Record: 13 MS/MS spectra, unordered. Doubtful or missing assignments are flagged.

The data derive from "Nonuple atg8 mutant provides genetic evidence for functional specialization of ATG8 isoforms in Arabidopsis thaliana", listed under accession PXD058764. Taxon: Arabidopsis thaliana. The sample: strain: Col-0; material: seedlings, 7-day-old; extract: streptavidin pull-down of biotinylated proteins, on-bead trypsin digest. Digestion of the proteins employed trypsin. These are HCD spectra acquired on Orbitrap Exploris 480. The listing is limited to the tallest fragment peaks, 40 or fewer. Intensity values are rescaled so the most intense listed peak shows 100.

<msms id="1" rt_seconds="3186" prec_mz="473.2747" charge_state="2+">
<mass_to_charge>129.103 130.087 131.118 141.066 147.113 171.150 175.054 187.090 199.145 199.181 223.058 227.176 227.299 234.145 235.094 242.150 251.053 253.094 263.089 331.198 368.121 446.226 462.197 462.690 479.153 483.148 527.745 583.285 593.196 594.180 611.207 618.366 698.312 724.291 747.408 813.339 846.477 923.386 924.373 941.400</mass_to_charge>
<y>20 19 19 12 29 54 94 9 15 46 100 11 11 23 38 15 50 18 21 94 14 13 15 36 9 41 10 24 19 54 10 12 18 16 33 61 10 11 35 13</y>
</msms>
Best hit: VVEGMAVIK [good]
Precursor error: -1.7 ppm
Intensity explained: 17%
Backbone bonds with an ion: 4 of 8
Order taken from the database: G4-I8
Assigned peaks:
- y1-H2O, 129.103
- y1-NH3, 130.087
- y1, 147.113
- a2, 171.150
- b2, 199.145
- y6, 618.366
- y7, 747.408
- y8, 846.477

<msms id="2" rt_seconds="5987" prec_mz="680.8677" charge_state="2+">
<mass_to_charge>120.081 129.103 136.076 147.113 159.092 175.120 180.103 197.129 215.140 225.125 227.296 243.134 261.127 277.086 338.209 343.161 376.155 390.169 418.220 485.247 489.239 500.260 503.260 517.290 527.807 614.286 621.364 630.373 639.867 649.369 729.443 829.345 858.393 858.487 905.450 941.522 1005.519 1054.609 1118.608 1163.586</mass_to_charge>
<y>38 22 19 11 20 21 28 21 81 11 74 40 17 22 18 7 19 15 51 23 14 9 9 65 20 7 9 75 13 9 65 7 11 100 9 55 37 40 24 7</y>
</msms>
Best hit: EILM[Oxidation]EVIVGWR [firm]
Precursor error: -0.9 ppm
Intensity explained: 73%
Backbone bonds with an ion: 8 of 10
Order taken from the database: E1-I2, G9-W10
Assigned peaks:
- imm. W, 159.092
- y1, 175.120
- a2, 215.140
- b2-H2O, 225.125
- b2, 243.134
- internal LM[Oxidation], 261.127
- internal M[Oxidation]E, 277.086
- b3-H2O, 338.209
- internal M[Oxidation]EV, 376.155
- internal LM[Oxidation]E, 390.169
- y3, 418.220
- b4-H2O, 485.247
- internal LM[Oxidation]EV, 489.239
- y4-NH3, 500.260
- b4, 503.260
- y4, 517.290
- b5-H2O, 614.286
- y5, 630.373
- y6, 729.443
- y7, 858.487
- y8-CH4SO, 941.522
- y8, 1005.519
- y9-CH4SO, 1054.609
- y9, 1118.608

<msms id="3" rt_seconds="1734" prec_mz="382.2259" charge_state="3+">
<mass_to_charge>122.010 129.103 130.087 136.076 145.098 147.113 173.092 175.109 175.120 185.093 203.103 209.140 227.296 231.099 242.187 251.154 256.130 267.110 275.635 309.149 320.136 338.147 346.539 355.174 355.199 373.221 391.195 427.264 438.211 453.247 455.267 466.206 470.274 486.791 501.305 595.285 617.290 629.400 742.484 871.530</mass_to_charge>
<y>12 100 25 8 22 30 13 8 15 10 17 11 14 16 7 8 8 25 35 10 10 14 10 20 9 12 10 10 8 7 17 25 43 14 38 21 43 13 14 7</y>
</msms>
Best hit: ATTELKPSAVK [good]
Precursor error: +5.2 ppm
Intensity explained: 42%
Backbone bonds with an ion: 6 of 10
Order taken from the database: A1-T2, P7-V10
Assigned peaks:
- y1-H2O, 129.103
- y1-NH3, 130.087
- a2, 145.098
- y1, 147.113
- b2, 173.092
- y5++, 251.154
- b3-H2O, 256.130
- internal PSAV, 355.199
- y8-H2O++, 427.264
- y9++, 486.791
- y5, 501.305
- y6, 629.400
- y7, 742.484
- y8, 871.530

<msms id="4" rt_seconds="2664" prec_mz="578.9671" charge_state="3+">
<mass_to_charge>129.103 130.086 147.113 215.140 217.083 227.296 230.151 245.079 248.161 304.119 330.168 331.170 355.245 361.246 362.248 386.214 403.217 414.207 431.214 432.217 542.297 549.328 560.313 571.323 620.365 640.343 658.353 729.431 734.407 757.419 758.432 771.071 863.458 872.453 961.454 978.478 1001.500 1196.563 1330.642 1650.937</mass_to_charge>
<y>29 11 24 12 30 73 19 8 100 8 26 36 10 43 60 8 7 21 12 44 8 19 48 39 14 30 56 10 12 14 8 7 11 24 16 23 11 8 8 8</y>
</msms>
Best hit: RVVTDSVDENASTITK [firm]
Precursor error: -0.0 ppm
Intensity explained: 60%
Backbone bonds with an ion: 11 of 15
Order taken from the database: R1-V3, T4-D5, S12-T13
Assigned peaks:
- y1-H2O, 129.103
- y1-NH3, 130.086
- y1, 147.113
- internal TI, 215.140
- internal TD, 217.083
- y2-H2O, 230.151
- internal DE, 245.079
- y2, 248.161
- b3, 355.245
- y3, 361.246
- internal STIT, 403.217
- y5, 549.328
- b5, 571.323
- y6, 620.365
- b6-H2O, 640.343
- b6, 658.353
- a7, 729.431
- y7, 734.407
- b7, 757.419
- y8, 863.458
- b8, 872.453
- y9-NH3, 961.454
- y9, 978.478
- b9, 1001.500

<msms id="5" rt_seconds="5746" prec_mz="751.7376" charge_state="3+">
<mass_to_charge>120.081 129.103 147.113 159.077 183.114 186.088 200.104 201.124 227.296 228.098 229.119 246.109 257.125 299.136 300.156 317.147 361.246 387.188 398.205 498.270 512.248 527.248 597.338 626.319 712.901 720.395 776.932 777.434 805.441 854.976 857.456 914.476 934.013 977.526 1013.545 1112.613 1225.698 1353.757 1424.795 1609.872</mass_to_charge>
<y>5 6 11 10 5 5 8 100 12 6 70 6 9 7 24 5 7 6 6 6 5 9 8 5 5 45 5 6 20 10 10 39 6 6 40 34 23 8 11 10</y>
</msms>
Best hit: DLASGTVGGAAQLVVGHPFDTIK [firm]
Precursor error: +4.8 ppm
Intensity explained: 93%
Backbone bonds with an ion: 16 of 22
Order taken from the database: D1-L2, G5-T6, G9-A10, P18-D20, T21-I22
Assigned peaks:
- imm. F, 120.081
- y1-H2O, 129.103
- y1, 147.113
- internal AS, 159.077
- internal GGA, 186.088
- internal AQ, 200.104
- a2, 201.124
- internal SGT-H2O, 228.098
- b2, 229.119
- internal SGT, 246.109
- internal GGAA, 257.125
- b3, 300.156
- internal ASGT, 317.147
- y3, 361.246
- b4, 387.188
- y9-H2O++, 498.270
- b6-H2O, 527.248
- b7-H2O, 626.319
- y13++, 712.901
- y6, 720.395
- y15++, 776.932
- y15++ M+1, 777.434
- y16++, 805.441
- y17++, 854.976
- y7, 857.456
- y8, 914.476
- y19++, 934.013
- y20++, 977.526
- y9, 1013.545
- y10, 1112.613
- y11, 1225.698
- y12, 1353.757
- y13, 1424.795
- y16, 1609.872

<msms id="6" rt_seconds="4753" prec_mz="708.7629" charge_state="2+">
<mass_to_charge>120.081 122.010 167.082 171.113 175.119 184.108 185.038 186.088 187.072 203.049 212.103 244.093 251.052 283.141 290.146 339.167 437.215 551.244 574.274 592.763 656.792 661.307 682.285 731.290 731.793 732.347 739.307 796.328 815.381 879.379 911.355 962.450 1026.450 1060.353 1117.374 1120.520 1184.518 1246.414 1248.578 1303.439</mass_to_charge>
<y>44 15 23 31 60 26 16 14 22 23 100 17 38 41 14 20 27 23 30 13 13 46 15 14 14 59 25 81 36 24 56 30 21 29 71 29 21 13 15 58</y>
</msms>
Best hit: IGEGC[Methylthio]DGGMC[Methylthio]QVR [firm]
Precursor error: -0.8 ppm
Intensity explained: 39%
Backbone bonds with an ion: 10 of 12
Order taken from the database: C10-V12
Assigned peaks:
- b2, 171.113
- y1, 175.119
- internal GEG, 244.093
- b4-H2O, 339.167
- y4, 551.244
- y5, 682.285
- y6, 739.307
- y7, 796.328
- y8, 911.355
- y9, 1060.353
- y10, 1117.374
- y11, 1246.414
- y12, 1303.439

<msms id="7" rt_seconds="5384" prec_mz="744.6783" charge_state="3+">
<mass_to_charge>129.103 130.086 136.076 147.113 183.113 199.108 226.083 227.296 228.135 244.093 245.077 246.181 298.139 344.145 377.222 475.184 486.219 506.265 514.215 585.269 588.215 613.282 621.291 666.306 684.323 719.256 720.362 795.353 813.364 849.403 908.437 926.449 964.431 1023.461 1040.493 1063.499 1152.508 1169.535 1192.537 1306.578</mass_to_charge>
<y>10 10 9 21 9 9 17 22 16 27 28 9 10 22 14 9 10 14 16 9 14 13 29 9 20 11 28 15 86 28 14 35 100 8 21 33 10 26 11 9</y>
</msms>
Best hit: TPTPSEAEINEVDEVDEMVK [good]
Precursor error: -0.9 ppm
Intensity explained: 90%
Backbone bonds with an ion: 15 of 19
Order taken from the database: T1-P2, T3-E6
Assigned peaks:
- y1-H2O, 129.103
- y1-NH3, 130.086
- y1, 147.113
- b2, 199.108
- internal NE-H2O, 226.083
- internal IN, 228.135
- internal NE, 244.093
- internal DE, 245.077
- y2, 246.181
- internal EVD, 344.145
- y3, 377.222
- internal VDEM, 475.184
- internal EINE, 486.219
- y4, 506.265
- internal PSEAE, 514.215
- b6, 613.282
- y5, 621.291
- b7-H2O, 666.306
- b7, 684.323
- y6, 720.362
- b8-H2O, 795.353
- b8, 813.364
- y7, 849.403
- b9-H2O, 908.437
- b9, 926.449
- y8, 964.431
- b10-NH3, 1023.461
- b10, 1040.493
- y9, 1063.499
- b11-NH3, 1152.508
- b11, 1169.535
- y10, 1192.537
- y11, 1306.578

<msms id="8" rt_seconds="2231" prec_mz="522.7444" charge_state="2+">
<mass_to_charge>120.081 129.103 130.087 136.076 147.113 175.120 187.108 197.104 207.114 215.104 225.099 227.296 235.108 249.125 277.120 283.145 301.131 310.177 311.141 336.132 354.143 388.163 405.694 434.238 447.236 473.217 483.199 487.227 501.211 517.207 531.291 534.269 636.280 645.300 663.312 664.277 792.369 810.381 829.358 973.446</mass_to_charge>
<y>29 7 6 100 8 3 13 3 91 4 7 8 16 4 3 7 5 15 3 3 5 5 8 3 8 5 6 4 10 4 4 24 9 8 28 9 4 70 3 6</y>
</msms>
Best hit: AYFESHYK [firm]
Precursor error: +2.9 ppm
Intensity explained: 88%
Backbone bonds with an ion: 7 of 7
Order taken from the database: none
Assigned peaks:
- imm. F, 120.081
- y1-H2O, 129.103
- y1-NH3, 130.087
- imm. Y, 136.076
- y1, 147.113
- internal SH-CO, 197.104
- a2, 207.114
- internal SH, 225.099
- b2, 235.108
- internal FE-CO, 249.125
- internal FE, 277.120
- internal YF-CO, 283.145
- internal HY, 301.131
- y2, 310.177
- internal YF, 311.141
- internal ESH-H2O, 336.132
- internal ESH, 354.143
- internal SHY, 388.163
- y6++, 405.694
- y3, 447.236
- y7++, 487.227
- internal FESH, 501.211
- internal ESHY, 517.207
- y4, 534.269
- y5-H2O, 645.300
- y5, 663.312
- y6-H2O, 792.369
- y6, 810.381
- y7, 973.446

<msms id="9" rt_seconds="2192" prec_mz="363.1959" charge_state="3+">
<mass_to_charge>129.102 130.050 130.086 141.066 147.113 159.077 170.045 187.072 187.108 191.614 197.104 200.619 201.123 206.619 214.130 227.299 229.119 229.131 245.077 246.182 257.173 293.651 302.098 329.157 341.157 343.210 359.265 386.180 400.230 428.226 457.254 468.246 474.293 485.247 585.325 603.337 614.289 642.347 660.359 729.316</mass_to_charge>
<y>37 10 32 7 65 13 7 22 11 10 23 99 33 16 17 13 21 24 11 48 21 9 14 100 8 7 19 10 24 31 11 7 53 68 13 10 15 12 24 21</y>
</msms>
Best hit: GRDVGEDLVK [firm]
Precursor error: -1.0 ppm
Intensity explained: 74%
Backbone bonds with an ion: 8 of 9
Order taken from the database: G1-R2
Assigned peaks:
- y1-H2O, 129.102
- y1-NH3, 130.086
- y1, 147.113
- internal GE-CO, 159.077
- internal GE, 187.072
- b2-NH3, 197.104
- internal DL-CO, 201.123
- b2, 214.130
- internal DL, 229.119
- internal ED, 245.077
- y2, 246.182
- internal GED, 302.098
- b3, 329.157
- y3, 359.265
- a4, 400.230
- b4, 428.226
- a5, 457.254
- y4, 474.293
- b5, 485.247
- y5-H2O, 585.325
- y5, 603.337
- b6, 614.289
- y6-H2O, 642.347
- y6, 660.359
- b7, 729.316

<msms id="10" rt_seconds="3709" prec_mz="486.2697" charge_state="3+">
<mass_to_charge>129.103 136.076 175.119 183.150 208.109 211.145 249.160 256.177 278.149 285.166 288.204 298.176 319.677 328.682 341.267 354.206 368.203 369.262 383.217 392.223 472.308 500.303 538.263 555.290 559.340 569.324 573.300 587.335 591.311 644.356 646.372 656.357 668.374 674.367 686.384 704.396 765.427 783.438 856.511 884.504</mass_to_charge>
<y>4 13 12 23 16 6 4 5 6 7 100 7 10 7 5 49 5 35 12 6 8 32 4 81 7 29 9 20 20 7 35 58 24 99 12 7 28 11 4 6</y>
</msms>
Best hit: QVMTLTHSSLAIR [speculative]
Assigned peaks:
- y1, 175.119
- y2, 288.204
- y7-H2O++, 383.217
- y7++, 392.223
- b5-H2O, 555.290
- b5, 573.300
- b6-H2O, 656.357
- b6, 674.367
- y7-H2O, 765.427
- y7, 783.438
- y8, 884.504

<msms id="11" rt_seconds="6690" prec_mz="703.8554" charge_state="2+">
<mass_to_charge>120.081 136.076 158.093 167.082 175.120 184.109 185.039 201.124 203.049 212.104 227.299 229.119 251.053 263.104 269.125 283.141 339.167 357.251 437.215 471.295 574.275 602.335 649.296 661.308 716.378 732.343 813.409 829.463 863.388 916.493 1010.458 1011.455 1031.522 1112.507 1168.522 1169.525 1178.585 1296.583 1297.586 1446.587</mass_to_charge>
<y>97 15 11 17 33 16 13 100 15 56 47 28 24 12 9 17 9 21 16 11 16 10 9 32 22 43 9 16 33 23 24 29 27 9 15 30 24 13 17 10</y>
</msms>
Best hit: DIFDSLNMNPLK [firm]
Precursor error: +3.6 ppm
Intensity explained: 39%
Backbone bonds with an ion: 8 of 11
Order taken from the database: D1-I2, P10-K12
Assigned peaks:
- imm. F, 120.081
- a2, 201.124
- b2, 229.119
- y3, 357.251
- y4, 471.295
- y5, 602.335
- y6, 716.378
- y7, 829.463
- y8, 916.493
- y9, 1031.522
- y10, 1178.585

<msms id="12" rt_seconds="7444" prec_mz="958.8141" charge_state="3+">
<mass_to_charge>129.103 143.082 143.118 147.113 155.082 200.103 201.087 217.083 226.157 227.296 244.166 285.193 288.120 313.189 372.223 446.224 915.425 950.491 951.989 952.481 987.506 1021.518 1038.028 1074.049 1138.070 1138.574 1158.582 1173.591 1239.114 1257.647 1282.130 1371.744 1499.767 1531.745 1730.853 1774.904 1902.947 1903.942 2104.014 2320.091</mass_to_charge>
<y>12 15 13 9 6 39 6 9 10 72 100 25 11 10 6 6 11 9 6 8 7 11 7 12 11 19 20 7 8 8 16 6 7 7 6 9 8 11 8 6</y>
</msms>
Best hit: AAGLSEAEATAQFQELVHAYEVLSDPK [firm]
Precursor error: +4.2 ppm
Intensity explained: 68%
Backbone bonds with an ion: 17 of 26
Order taken from the database: S5-E6, E8-A9, F13-Q14, E15-L16, Y20-L23, S24-D25
Assigned peaks:
- y1-H2O, 129.103
- b2, 143.082
- y1, 147.113
- b3, 200.103
- internal EA, 201.087
- internal SE, 217.083
- y2-H2O, 226.157
- y2, 244.166
- a4, 285.193
- internal SEA, 288.120
- b4, 313.189
- y4, 446.224
- y8, 950.491
- y16++, 951.989
- y17++, 987.506
- y9, 1021.518
- y18++, 1038.028
- y20++, 1138.070
- y20++ M+1, 1138.574
- y10, 1158.582
- y21++, 1173.591
- y11, 1257.647
- y13, 1499.767
- y15, 1774.904
- y16, 1902.947
- y16 M+1, 1903.942

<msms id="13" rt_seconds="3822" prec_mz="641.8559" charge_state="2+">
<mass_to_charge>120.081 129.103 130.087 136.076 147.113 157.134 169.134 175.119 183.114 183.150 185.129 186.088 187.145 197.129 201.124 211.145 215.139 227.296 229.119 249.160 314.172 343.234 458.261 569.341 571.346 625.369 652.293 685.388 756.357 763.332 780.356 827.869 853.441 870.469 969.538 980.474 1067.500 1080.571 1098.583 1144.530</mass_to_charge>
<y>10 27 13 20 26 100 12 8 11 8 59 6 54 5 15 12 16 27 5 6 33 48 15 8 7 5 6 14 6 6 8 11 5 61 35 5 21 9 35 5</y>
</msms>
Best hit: AIEVGQNLDPVK [firm]
Precursor error: +3.4 ppm
Intensity explained: 68%
Backbone bonds with an ion: 8 of 11
Order taken from the database: A1-I2, G5-Q6, P10-V11
Assigned peaks:
- y1-H2O, 129.103
- y1-NH3, 130.087
- y1, 147.113
- a2, 157.134
- internal PV-CO, 169.134
- b2, 185.129
- internal GQ, 186.088
- internal PV, 197.129
- internal EV-CO, 201.124
- internal EV, 229.119
- b3, 314.172
- y3, 343.234
- y4, 458.261
- y5, 571.346
- y6, 685.388
- y8-NH3, 853.441
- y8, 870.469
- y9, 969.538
- y10-H2O, 1080.571
- y10, 1098.583